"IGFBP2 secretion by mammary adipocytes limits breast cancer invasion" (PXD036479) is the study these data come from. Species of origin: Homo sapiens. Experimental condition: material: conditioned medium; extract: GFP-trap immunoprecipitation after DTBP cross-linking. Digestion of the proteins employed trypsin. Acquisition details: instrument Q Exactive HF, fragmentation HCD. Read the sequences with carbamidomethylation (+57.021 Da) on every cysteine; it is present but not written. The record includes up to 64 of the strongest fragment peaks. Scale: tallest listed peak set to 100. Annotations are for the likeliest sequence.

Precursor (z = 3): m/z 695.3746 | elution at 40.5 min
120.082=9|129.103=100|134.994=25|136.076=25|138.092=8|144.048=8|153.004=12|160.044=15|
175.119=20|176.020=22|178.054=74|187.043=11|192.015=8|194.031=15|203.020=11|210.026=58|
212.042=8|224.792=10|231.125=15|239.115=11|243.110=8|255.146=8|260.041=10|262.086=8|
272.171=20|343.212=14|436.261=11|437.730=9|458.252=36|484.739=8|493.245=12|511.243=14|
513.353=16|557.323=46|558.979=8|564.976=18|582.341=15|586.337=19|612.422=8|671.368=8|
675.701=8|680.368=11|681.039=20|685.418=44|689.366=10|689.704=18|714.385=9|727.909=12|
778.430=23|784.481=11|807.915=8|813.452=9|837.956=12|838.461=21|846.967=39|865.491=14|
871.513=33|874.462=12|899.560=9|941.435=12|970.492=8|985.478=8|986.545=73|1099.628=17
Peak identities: 136.076 is imm(Y), 175.119 is y1, 239.115 is int(HT), 243.110 is int(NQ), 255.146 is y2-NH3, 272.171 is y2, 343.212 is y5²⁺, 436.261 is y7²⁺, 458.252 is y3, 484.739 is b8-NH3²⁺, 493.245 is b8²⁺, 511.243 is b4-H2O, 557.323 is y4, 564.976 is y14³⁺, 671.368 is y11²⁺, 685.418 is y5, 689.366 is prec-H2O³⁺, 689.704 is prec-NH3³⁺, 727.909 is y12²⁺, 778.430 is y13²⁺, 784.481 is y6, 837.956 is y14-H2O²⁺, 838.461 is y14-NH3²⁺, 846.967 is y14²⁺, 871.513 is y7, 985.478 is b8, 986.545 is y8, 1099.628 is y9
Candidate: (carb)-GYKHTLNQIDSVKVWPR (weak, 40%); else GYK(carb)HTLNQIDSVKVWPR (very weak, 20%)
These differ only in where the modification sits.